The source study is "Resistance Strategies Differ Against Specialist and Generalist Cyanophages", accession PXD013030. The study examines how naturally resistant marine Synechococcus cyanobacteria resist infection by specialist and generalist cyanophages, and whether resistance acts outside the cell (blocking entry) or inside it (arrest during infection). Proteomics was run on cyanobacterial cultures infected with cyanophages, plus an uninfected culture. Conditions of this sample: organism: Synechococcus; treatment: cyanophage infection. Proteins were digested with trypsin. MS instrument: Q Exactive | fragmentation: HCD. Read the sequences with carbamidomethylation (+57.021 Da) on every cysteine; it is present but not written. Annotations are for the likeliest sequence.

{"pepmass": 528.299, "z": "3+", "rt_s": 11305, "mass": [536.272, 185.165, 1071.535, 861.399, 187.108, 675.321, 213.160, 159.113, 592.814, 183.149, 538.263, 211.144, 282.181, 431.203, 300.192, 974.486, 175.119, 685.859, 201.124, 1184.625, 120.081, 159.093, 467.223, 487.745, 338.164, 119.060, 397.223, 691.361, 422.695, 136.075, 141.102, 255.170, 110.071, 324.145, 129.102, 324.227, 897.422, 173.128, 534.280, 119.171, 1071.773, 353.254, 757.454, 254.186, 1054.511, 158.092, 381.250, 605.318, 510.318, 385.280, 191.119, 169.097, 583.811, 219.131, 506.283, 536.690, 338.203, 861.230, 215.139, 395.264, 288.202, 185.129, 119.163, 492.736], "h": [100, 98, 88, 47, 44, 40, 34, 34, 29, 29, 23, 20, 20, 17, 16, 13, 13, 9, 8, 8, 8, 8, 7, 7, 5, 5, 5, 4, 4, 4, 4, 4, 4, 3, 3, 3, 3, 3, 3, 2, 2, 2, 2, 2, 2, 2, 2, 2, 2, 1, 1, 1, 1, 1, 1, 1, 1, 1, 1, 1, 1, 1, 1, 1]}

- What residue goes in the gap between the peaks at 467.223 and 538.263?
  The observed gap, 71.040, agrees with the residue mass of alanine (A), 71.037.

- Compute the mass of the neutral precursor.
  A neutral mass of 1581.875 Da follows from (m/z − 1.00728) × 3.

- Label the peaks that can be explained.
  - 110.071: Imm-H
- 136.075: Imm-Y
- 158.092: y1-NH3
- 159.093: Imm-W
- 159.113: SV-CO internal
- 169.097: SV-H2O internal
- 173.128: LS-CO internal
- 175.119: y1
- 183.149: LP-CO internal
- 185.165: a2
- 187.108: SV internal
- 201.124: LS internal
- 211.144: LP internal
- 213.160: b2
- 282.181: b3-H2O
- 300.192: b3
- 324.145: WH internal
- 324.227: LPI internal
- 338.164: y5++
- 381.250: b4-H2O
- 397.223: PIW internal
- 422.695: y6-NH3++
- 431.203: y6++
- 467.223: y3
- 487.745: y7++
- 534.280: PIWH internal
- 536.272: y8++
- 538.263: y4
- 583.811: y9-H2O++
- 592.814: y9++
- 605.318: PIWHA internal
- 675.321: y5
- 685.859: y11++
- 861.399: y6
- 974.486: y7
- 1054.511: y8-NH3
- 1071.535: y8
- 1184.625: y9

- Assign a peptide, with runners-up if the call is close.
  VLSVLPIWHAYER [secure]